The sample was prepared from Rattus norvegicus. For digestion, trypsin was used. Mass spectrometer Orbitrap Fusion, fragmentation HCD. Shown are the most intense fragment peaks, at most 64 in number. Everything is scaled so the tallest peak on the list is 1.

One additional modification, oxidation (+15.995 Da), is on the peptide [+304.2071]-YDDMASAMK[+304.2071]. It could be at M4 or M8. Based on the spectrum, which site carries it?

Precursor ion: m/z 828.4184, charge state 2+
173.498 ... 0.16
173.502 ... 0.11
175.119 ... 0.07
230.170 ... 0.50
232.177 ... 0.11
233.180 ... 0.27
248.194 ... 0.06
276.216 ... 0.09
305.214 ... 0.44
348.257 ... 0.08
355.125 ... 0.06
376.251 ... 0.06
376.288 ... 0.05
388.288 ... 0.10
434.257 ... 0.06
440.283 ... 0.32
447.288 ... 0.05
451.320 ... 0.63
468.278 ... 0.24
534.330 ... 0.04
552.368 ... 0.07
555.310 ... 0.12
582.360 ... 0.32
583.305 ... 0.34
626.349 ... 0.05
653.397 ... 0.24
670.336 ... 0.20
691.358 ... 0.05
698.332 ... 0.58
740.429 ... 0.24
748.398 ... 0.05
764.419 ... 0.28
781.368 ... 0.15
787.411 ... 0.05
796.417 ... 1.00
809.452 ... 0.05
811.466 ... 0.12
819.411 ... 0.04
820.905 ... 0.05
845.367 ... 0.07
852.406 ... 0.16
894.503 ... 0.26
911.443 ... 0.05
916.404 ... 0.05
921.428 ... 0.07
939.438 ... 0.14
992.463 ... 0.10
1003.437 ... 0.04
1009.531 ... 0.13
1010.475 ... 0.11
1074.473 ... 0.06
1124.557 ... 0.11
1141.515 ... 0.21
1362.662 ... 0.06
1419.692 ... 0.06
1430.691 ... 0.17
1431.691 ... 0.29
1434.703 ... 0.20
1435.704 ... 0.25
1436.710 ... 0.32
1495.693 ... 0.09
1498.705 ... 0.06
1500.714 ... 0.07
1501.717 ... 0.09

Ion(s) y_2 at 582.360, y_3 at 653.397 and y_4 at 740.429: match for M4, no match for M8. The peptide is [+304.2071]-YDDM[+15.9949]ASAMK[+304.2071]; the site is M4.

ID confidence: 99%
Ions assigned: 796.417 (prec-CH4SO²⁺), 451.320 (y_1), 698.332 (b_3), 305.214 (tag ion), 583.305 (b_2), 582.360 (y_2), 440.283 (a_1), 894.503 (y_6-CH4SO), 740.429 (y_4), 653.397 (y_3), 468.278 (b_1), 1141.515 (b_8-CH4SO), 670.336 (a_3), 852.406 (b_5-CH4SO), 781.368 (b_4-CH4SO), 939.438 (b_6-CH4SO), 1009.531 (y_7-CH4SO), 811.466 (y_5), 555.310 (a_2), 1124.557 (y_8-CH4SO), 1010.475 (b_7-CH4SO), 845.367 (b_4), 1074.473 (b_7), 916.404 (b_5), 819.411 (prec-H2O²⁺), 1003.437 (b_6)